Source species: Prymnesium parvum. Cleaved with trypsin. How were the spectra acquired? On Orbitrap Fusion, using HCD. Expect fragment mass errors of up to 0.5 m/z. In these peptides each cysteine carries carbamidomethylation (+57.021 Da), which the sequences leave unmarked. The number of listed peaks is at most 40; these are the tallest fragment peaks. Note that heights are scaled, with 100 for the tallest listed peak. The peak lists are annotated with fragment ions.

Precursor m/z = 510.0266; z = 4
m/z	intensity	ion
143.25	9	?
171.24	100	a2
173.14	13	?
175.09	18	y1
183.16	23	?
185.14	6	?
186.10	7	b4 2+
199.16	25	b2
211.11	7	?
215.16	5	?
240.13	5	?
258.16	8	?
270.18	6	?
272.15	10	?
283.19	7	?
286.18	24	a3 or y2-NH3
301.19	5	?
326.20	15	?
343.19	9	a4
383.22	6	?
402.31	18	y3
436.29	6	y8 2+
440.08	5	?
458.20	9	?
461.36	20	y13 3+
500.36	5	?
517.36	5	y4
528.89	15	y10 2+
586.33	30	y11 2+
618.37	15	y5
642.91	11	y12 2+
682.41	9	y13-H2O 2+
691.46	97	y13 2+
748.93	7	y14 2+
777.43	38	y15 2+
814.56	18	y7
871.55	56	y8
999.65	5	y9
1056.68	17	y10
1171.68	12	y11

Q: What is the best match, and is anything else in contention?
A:
* VVDGLGDPIDGKGPVTDVKR	firm

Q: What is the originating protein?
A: ATP synthase subunit alpha (AB1Y20_004605, A0AB34IZR1), residues 177 to 196.